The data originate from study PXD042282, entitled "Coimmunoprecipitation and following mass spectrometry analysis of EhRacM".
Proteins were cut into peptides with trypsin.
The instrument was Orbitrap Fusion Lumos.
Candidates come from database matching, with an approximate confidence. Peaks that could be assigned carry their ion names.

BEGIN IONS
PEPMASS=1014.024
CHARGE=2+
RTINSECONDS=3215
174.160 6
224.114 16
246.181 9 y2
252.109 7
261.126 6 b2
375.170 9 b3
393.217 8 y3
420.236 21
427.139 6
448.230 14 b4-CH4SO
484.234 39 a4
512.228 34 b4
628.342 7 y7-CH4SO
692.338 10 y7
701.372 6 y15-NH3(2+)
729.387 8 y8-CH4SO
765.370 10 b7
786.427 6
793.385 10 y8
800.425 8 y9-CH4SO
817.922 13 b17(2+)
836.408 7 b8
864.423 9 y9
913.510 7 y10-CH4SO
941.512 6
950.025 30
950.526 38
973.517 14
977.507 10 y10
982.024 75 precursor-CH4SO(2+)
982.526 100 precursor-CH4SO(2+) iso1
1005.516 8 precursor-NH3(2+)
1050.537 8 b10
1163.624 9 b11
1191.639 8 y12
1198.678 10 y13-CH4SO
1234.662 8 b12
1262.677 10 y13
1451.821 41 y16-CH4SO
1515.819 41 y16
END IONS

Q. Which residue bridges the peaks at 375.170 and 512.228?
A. Here the gap is 137.058, a match for histidine (H) with its residue mass of 137.059.

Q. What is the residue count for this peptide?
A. It has 20 residues.

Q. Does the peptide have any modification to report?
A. Affirmative: oxidation on M2 and oxidation on M18.

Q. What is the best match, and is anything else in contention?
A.
- LM[Oxidation]NHPGVATILATGGNAM[Oxidation]VK, 99%

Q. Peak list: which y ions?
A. y2, y3, y7, y8, y9, y10, y12, y13 and y16.

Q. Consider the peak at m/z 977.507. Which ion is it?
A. The ion observed at m/z 977.507 is y10. It represents the last 10 residues (LATGGNAMVK), charge 1+.

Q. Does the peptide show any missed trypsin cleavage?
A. No.